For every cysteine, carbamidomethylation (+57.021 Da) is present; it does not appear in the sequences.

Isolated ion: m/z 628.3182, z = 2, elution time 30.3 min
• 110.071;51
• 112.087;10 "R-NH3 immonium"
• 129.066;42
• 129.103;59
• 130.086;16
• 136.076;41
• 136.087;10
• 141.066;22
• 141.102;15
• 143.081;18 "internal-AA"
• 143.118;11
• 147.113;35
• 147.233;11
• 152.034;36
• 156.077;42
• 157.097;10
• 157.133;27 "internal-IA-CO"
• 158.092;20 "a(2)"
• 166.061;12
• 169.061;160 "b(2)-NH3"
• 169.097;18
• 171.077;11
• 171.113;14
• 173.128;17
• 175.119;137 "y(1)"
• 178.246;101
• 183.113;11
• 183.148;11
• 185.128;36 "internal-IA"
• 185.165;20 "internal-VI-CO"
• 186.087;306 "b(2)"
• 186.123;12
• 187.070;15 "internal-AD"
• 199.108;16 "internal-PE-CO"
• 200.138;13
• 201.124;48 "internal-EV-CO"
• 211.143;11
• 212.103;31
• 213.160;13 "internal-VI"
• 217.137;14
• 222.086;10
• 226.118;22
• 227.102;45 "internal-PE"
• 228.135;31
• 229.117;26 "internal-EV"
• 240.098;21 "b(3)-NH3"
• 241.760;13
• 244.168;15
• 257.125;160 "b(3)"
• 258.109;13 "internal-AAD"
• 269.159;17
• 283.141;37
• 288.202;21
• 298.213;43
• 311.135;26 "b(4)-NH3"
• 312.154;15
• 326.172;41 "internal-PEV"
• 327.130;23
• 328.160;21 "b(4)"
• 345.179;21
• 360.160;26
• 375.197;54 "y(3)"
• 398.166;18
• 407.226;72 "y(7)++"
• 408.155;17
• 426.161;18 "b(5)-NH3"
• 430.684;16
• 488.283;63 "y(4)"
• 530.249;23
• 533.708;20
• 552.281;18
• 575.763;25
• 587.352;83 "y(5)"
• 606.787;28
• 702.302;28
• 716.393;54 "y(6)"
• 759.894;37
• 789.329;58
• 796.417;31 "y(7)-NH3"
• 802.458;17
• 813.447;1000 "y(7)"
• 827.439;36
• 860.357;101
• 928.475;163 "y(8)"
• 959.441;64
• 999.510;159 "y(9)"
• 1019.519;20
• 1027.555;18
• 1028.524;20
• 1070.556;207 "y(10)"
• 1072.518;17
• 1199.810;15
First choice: GQAADPEVIAER (confidence 99%)
Modifications: none
Calculated mass: 1254.6204 Da
Error: +1.1 ppm
Cleavages seen: 9 of 11
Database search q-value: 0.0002
Measured neutral mass: 1254.622 Da
Residues whose order the peaks leave open: G1-Q2, A10-E11

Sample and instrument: In terms of species, the sample is from Moorella thermoacetica ATCC 39073. Sample conditions: strain: ATCC 39073. The proteins had been digested by trypsin. The fragmentation method was HCD, and the measurements were made on Orbitrap Fusion Lumos.